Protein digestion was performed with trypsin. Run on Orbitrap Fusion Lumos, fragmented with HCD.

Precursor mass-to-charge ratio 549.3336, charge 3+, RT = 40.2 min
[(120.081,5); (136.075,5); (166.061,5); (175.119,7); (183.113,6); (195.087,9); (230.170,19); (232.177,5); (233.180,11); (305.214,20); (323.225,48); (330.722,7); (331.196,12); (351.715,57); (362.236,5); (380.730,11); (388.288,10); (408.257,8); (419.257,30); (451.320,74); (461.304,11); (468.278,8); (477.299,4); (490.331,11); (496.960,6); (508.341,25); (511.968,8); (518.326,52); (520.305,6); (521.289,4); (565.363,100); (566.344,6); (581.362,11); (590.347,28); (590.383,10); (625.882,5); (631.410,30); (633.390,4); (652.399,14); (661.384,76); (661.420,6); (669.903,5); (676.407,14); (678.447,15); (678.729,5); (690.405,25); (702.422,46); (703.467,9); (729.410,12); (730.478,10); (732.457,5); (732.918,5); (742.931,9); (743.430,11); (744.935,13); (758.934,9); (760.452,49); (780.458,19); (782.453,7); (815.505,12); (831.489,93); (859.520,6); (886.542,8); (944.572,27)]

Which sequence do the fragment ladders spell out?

The 3+ precursor ion, m/z 549.3336, has neutral mass 1644.979 Da.

The y series is read from the C-terminus and starts from water plus a proton (19.018):
y1 451.320: +432.302 = K(+304.21)
y2 508.341: +57.021 = G
y3 565.363: +57.022 = G
y4 702.422: +137.059 = H
y5 815.505: +113.083 = L/I
y6 886.542: +71.037 = A
Subtracting the last y ion from MH+: 759.44 = a gap, left open

b ladder, starting at 1.007 for a proton, read from the N-terminus:
b1 362.236: +361.229 = G with the terminal +304.21
b2 461.304: +99.068 = V
b3 590.347: +129.043 = E
b4 661.384: +71.037 = A
b5 760.452: +99.068 = V
b6 831.489: +71.037 = A
b7 944.572: +113.083 = L/I

The peptide comes out as [+304.2071]-GVEAVAIHGGK[+304.2071], calculated mass 1644.981 Da. Telling L from I takes more than these masses.

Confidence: secure, 99%
Fragment matches: 195.087 is HG internal | 305.214 is tag ion | 351.715 is y4(2+) | 362.236 is b1 | 408.257 is y5(2+) | 451.320 is y1 | 461.304 is b2 | 490.331 is y2-H2O | 508.341 is y2 | 565.363 is y3 | 590.347 is b3 | 633.390 is a4 | 661.384 is b4 | 702.422 is y4 | 732.457 is a5 | 760.452 is b5 | 815.505 is y5 | 831.489 is b6 | 886.542 is y6 | 944.572 is b7